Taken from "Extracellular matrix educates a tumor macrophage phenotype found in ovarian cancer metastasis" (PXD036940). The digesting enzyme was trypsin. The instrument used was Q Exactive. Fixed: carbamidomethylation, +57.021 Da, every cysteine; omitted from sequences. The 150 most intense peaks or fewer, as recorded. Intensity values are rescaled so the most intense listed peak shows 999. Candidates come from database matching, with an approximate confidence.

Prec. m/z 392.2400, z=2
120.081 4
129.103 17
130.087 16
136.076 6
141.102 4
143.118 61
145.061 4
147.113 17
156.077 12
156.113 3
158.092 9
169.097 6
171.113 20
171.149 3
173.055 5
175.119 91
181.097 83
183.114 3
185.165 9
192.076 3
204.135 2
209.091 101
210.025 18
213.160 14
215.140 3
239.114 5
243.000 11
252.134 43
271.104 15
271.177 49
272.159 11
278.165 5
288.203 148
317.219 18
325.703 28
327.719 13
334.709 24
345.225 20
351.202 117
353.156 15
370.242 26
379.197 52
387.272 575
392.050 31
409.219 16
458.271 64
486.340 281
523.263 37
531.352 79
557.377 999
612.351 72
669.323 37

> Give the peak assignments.
mz,ion
175.119,y1 +R
288.203,y2 +L
387.272,y3 +V
486.340,y4 +V
557.377,y5 +A
327.719,y6++ +P
158.092,y1-NH3
271.177,y2-NH3
370.242,y3-NH3
209.091,b2-H2O
379.197,b4-H2O
141.102,int PA-CO
143.118,int AV-CO
169.097,int PA
171.113,int AV
185.165,int VL-CO
213.160,int VL

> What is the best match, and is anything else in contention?
EPAVVLR
How sure: 0.99
Other contenders: none close